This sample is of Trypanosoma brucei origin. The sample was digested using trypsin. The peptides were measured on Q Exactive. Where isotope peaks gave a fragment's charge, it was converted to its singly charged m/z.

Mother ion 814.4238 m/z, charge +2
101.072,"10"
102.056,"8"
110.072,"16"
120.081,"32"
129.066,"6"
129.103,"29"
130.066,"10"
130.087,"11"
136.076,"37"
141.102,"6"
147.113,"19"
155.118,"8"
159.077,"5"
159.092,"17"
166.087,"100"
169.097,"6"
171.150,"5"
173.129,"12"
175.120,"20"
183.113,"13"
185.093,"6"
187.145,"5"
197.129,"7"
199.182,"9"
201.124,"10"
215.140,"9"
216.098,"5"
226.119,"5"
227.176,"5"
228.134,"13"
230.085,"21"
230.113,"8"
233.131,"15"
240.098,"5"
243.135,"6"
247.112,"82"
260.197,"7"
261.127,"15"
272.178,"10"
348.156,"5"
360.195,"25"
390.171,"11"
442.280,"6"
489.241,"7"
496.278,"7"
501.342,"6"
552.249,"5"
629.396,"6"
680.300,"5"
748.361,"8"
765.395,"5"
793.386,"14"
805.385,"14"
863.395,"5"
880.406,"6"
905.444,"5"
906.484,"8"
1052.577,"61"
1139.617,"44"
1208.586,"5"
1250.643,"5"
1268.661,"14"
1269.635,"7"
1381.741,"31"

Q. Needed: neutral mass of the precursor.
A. The m/z less the proton mass (1.00728), all multiplied by 2, is 1626.833 Da.

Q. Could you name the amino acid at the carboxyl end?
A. The residue is lysine (K).

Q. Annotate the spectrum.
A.
m/z 147.113: y1
m/z 260.197: y2
m/z 501.342: y4
m/z 629.396: y5
m/z 1052.577: y8
m/z 1139.617: y9
m/z 1268.661: y10
m/z 1381.741: y11
m/z 247.112: b2
m/z 360.195: b3
m/z 489.241: b4
m/z 129.103: y1-H2O
m/z 130.087: y1-NH3
m/z 1250.643: y10-H2O
m/z 183.113: b2-CH4SO
m/z 348.156: int(SPY)
m/z 390.171: int(M[Oxidation]LE)
m/z 552.249: int(PYYQ)
m/z 793.386: int(PYYQQL)
m/z 101.072: imm Q
m/z 102.056: imm E
m/z 136.076: imm Y

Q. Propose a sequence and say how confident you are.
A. VM[Oxidation]LESPYYQQLIK
Probability correct: 99%

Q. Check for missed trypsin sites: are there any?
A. It has none.

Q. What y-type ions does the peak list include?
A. y1, y2, y4, y5, y8, y9, y10 and y11.